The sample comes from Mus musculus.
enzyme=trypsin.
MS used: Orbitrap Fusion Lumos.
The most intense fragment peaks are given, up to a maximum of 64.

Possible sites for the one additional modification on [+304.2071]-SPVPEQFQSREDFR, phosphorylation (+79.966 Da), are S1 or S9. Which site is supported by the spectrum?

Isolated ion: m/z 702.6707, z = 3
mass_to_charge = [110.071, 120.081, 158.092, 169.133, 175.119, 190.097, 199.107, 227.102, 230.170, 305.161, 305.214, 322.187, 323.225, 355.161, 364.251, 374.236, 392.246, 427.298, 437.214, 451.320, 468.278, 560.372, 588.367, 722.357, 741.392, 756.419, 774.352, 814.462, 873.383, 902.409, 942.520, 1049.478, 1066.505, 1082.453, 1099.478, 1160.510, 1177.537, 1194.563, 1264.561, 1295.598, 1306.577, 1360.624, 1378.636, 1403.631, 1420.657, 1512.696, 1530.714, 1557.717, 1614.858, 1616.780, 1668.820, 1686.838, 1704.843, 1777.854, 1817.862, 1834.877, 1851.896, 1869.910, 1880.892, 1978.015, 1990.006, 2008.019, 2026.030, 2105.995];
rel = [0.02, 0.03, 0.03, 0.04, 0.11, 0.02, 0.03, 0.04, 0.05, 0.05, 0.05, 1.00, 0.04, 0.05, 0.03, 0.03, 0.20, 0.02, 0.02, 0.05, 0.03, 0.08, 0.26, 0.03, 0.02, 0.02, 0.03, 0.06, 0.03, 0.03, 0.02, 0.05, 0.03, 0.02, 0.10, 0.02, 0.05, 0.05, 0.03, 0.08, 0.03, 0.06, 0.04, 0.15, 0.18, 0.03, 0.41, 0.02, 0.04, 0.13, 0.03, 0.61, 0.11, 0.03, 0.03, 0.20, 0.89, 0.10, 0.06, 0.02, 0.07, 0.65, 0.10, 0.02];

The modified site is S9, giving [+304.2071]-SPVPEQFQS[+79.9663]REDFR. Putting the modification on S9 matches b1 at 392.246, b3 at 588.367 and b5 at 814.462; putting it on S1 does not.

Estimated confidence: 99%
Annotated peaks: {"120.081": "imm(F)", "158.092": "y1-NH3", "175.119": "y1", "199.107": "int PE-CO", "227.102": "int PE", "305.161": "y2-NH3", "305.214": "intact tag", "322.187": "y2", "355.161": "int PEQ", "364.251": "a1", "392.246": "b1", "437.214": "y3", "560.372": "a3", "588.367": "b3", "722.357": "y5", "814.462": "b5", "942.520": "b6", "1066.505": "y8-H3PO4", "1194.563": "y9-H3PO4", "1420.657": "y11-H3PO4", "1616.780": "y13-H3PO4", "1686.838": "b12-H3PO4", "2105.995": "parent"}